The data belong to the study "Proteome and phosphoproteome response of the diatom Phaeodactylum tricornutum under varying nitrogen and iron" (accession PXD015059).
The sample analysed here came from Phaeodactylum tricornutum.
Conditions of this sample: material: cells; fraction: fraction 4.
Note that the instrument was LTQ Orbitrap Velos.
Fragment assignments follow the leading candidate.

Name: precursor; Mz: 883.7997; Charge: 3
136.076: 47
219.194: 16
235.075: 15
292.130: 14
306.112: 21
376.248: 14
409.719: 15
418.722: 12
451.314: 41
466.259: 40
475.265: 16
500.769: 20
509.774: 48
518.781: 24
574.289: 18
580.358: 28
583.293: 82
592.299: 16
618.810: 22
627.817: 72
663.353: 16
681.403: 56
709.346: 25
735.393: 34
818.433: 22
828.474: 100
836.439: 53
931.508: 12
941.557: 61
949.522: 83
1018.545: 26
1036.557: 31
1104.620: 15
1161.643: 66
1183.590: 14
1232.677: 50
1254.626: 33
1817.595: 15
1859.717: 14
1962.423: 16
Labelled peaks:
* 451.314 = y1 +K[+304.2054]
* 580.358 = y2 +E
* 681.403 = y3 +T
* 828.474 = y4 +F
* 941.557 = y5 +L
* 1104.620 = y6 +Y
* 1161.643 = y7 +G
* 1232.677 = y8 +A
* 376.248 = b1 +[+304.2054]-A
* 735.393 = b6
* 836.439 = b7 +T
* 949.522 = b8 +L
* 1036.557 = b9 +S
* 1183.590 = b10 +M[+15.9949]
* 1254.626 = b11 +A
* 818.433 = b7-18
* 931.508 = b8-18
* 1018.545 = b9-18
* 235.075 = int(SM[+15.9949])
* 292.130 = int(YAG)
* 306.112 = int(SM[+15.9949]A)
* 136.076 = Y immonium
Best candidate: [+304.2054]-AGSGSATLSM[+15.9949]AYAGYLFTEK[+304.2054]
How sure: almost certain, 99%
Could also be: none found
Modifications: an iTRAQ 8-plex tag on the N-terminus, oxidation on M10 and an iTRAQ 8-plex tag on K20 | Formula: C104[13C]14H185N27[15N]2O37S | Precursor mass error: +5.9 ppm | Matched intensity: 63% | Bond coverage: 15 of 19 | Precursor neutral mass: 2648.377 Da